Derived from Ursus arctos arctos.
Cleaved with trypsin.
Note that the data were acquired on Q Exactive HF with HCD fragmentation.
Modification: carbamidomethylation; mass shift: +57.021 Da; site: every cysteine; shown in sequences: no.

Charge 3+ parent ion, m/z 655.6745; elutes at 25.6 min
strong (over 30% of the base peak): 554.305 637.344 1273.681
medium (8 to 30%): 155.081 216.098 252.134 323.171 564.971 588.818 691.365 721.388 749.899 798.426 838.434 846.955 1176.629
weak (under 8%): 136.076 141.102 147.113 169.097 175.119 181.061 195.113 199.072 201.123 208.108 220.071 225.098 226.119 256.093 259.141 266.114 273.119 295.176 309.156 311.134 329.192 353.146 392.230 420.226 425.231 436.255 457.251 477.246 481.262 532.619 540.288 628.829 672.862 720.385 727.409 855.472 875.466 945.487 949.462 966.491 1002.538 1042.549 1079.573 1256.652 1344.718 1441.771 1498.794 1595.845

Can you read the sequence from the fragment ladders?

The precursor sits at m/z 655.6745 with charge 3+, so the neutral mass is 1964.002 Da.

y ions: C-terminus first, starting mass water plus a proton (19.018):
y1 175.119: +156.101 = R
y3 329.192: +154.073 = perhaps G + P (order unknown)
y4 457.251: +128.059 = Q
y5 554.305: +97.054 = P
y6 691.365: +137.060 = H
y7 838.434: +147.069 = F
y8 966.491: +128.057 = Q
y9 1079.573: +113.082 = L/I
y10 1176.629: +97.056 = P
y11 1273.681: +97.052 = P
y12 1344.718: +71.037 = A
y13 1441.771: +97.053 = P
y14 1498.794: +57.023 = G
y15 1595.845: +97.051 = P
Difference between MH+ and the last y ion: 369.16 = a stretch of undetermined residues

The b-ion series, read from the N-terminus, with a start of 1.007 (one proton):
b2 216.098: +215.091 = perhaps N + T, or Q + S (order unknown)
b3 273.119: +57.021 = G

b 273.119 plus y 1595.845 differs from the neutral mass plus two protons by 97.05 = P

Reading, N- to C-terminus: [gap 215.091]GPPGPAPPLQFHPQ[gap 154.073]R (unresolved stretches are given as masses). Mass does not tell L from I, so L stands for either.

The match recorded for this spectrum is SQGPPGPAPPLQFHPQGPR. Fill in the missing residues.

SQ weighs 215.091, for the gap of 215.091.
GP weighs 154.074, for the gap of 154.073.
Whole peptide: calculated 1964.002 Da, measured 1964.002.

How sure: almost certain
Peak assignments: 175.119 y1+ | 329.192 y3+ | 457.251 y4+ | 554.305 y5+ | 691.365 y6+ | 838.434 y7+ | 966.491 y8+ | 1079.573 y9+ | 540.288 y9++ | 1176.629 y10+ | 588.818 y10++ | 1273.681 y11+ | 637.344 y11++ | 1344.718 y12+ | 672.862 y12++ | 1441.771 y13+ | 721.388 y13++ | 1498.794 y14+ | 749.899 y14++ | 1595.845 y15+ | 798.426 y15++ | 846.955 y16++ | 564.971 y16+++ | 875.466 y17++ | 216.098 b2+ | 273.119 b3+ | 949.462 y8-NH3+ | 628.829 y11-NH3++ | 199.072 b2-NH3+ | 256.093 b3-NH3+ | 353.146 b4-NH3+ | 1256.652 b13-H2O+ | 141.102 PA-CO internal | 155.081 GP internal | 169.097 PA internal | 195.113 PP internal | 226.119 PQ internal | 252.134 GPP internal | 309.156 GPPG internal | 323.171 PGPA internal | 420.226 PPGPA internal | 436.255 PPLQ internal | 720.385 PPLQFH internal